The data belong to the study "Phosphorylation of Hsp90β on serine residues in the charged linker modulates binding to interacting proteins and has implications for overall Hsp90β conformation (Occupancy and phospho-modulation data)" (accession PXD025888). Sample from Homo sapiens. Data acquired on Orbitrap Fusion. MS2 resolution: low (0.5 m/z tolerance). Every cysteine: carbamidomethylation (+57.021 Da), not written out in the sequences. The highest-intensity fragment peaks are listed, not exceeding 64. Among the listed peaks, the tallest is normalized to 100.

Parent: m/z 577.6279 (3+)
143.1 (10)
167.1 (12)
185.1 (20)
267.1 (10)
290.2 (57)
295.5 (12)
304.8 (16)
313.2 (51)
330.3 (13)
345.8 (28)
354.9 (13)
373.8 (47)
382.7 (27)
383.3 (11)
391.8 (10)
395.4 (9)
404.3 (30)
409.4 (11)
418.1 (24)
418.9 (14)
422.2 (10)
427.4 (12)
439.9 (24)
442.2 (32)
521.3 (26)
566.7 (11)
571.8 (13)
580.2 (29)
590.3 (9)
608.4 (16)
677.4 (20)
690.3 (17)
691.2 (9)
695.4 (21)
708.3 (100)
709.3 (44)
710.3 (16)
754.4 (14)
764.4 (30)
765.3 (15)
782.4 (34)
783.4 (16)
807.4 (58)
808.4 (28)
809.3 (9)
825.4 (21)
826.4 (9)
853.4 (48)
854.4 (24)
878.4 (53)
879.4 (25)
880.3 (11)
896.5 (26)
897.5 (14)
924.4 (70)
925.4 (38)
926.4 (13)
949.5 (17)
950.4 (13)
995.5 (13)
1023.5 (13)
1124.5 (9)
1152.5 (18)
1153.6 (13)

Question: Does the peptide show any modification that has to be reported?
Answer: Yes, the peptide carries a heavy SILAC label on R1 and a heavy SILAC label on R16.

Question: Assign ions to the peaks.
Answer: 185.1 is y1, 290.2 is y4^2, 304.8 is b6^2, 313.2 is y2, 354.9 is y5^2, 382.7 is b8-H2O^2, 391.8 is b8^2, 404.3 is y11^3 or y6^2, 422.2 is b4, 427.4 is b9^2, 439.9 is y7^2, 442.2 is y3, 521.3 is b5, 571.8 is prec-H2O^3, 590.3 is b6-H2O, 608.4 is b6, 677.4 is b7-H2O, 695.4 is b7, 708.3 is y5, 709.3 is y5 isotope, 764.4 is b8-H2O, 765.3 is b8-H2O isotope, 782.4 is b8, 783.4 is b8 isotope, 807.4 is y6, 808.4 is y6 isotope, 853.4 is b9, 854.4 is b9 isotope, 878.4 is y7, 879.4 is y7 isotope, 924.4 is b10, 925.4 is b10 isotope, 949.5 is y8, 950.4 is y8 isotope, 1023.5 is b11, 1152.5 is b12, 1153.6 is b12 isotope

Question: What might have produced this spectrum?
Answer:
1. R[Label:13C(6)15N(4)]PASVSSSAAVEHEQR[Label:13C(6)15N(4)] (99%)

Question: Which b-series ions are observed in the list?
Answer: b4, b5, b6, b7, b8, b9, b10, b11 and b12.

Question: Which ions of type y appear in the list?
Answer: y1, y2, y3, y4, y5, y6, y7 and y8.